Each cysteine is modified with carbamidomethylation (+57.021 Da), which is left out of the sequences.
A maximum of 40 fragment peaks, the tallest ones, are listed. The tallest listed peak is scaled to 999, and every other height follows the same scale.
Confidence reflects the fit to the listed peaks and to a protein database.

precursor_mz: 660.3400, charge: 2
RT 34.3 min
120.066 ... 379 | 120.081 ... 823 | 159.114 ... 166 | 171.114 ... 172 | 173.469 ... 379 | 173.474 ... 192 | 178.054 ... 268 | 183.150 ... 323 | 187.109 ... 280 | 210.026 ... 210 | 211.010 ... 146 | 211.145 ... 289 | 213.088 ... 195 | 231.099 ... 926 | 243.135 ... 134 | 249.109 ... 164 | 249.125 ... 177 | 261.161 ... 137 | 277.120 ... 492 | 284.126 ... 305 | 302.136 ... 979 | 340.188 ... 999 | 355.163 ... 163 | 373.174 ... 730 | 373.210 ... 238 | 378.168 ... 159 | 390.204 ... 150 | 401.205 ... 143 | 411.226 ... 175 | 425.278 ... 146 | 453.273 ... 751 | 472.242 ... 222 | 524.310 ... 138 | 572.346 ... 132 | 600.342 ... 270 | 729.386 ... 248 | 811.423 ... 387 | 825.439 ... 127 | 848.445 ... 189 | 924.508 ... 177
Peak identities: 120.066 is y(1)+ +T, 249.109 is y(2)+ +E, 848.445 is y(7)+, 187.109 is b(2)+ +VS, 302.136 is b(3)+ +D, 401.205 is b(4)+ +V, 472.242 is b(5)+ +A, 811.423 is b(8)+ +PIE, 924.508 is b(9)+ +L, 231.099 is y(2)-H2O+, 378.168 is y(3)-H2O+, 284.126 is b(3)-H2O+, 159.114 is a(2)+, 373.210 is a(4)+, 171.114 is int. VA, 183.150 is int. PI-CO, 211.145 is int. PI, 243.135 is int. IE, 249.125 is int. FE-CO, 261.161 is int. LF, 277.120 is int. FE, 340.188 is int. PIE, 373.174 is int. SDVA, 390.204 is int. ELF, 411.226 is int. APIE, 453.273 is int. PIEL, 600.342 is int. PIELF, 729.386 is int. PIELFE, 120.081 is Imm-F
Leading candidate: VSDVAPIELFET
P(correct): 99%
Modified residues: none
Theoretical neutral mass: 1318.6656 Da
Error: -0.2 ppm
Intensity explained: 83%
Backbone bonds with an ion: 8 of 11
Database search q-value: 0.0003
Organism: Kuenenia stuttgartiensis
Measured neutral mass: 1318.665 Da
Order taken from the database: V1-S2, P6-E8

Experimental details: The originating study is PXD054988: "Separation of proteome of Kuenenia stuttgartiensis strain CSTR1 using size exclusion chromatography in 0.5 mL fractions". The sample material stems from Candidatus Kuenenia stuttgartensis. Sample details: run type: fraction series; strain: CSTR1; material: cell extract; extract: size exclusion fraction F4 (0.5 mL); fraction: F4. The digest was prepared with trypsin. Instrument = Orbitrap Fusion; fragmentation = HCD.